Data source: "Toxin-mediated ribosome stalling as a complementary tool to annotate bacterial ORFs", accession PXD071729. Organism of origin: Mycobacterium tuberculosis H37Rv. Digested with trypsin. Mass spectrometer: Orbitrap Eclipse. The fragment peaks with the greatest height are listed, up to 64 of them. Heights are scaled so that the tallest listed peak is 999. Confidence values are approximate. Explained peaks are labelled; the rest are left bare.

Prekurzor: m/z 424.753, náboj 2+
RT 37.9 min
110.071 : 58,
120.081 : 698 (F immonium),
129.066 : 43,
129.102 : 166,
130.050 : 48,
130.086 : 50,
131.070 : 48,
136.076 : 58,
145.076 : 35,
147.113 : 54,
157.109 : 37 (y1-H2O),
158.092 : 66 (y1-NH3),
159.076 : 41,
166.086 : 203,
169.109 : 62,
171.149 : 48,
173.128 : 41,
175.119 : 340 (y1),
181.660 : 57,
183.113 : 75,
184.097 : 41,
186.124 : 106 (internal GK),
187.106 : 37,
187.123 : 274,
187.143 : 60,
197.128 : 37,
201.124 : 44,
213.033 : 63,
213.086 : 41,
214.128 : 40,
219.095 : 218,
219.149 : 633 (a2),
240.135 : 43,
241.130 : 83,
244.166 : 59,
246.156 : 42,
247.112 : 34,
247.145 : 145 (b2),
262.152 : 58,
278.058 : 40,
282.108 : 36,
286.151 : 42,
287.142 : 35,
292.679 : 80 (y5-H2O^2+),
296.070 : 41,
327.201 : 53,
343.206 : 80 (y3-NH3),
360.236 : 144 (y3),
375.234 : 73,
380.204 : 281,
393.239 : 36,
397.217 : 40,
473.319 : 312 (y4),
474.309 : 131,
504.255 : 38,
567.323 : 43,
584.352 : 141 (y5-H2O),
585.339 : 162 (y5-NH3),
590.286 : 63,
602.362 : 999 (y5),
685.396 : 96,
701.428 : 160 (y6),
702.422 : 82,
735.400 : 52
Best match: FVEIGKR
Probability correct: 0.98
Calculated mass: 847.4916 Da | Share of listed intensity explained: 54% | Backbone bonds with an ion: 5 of 6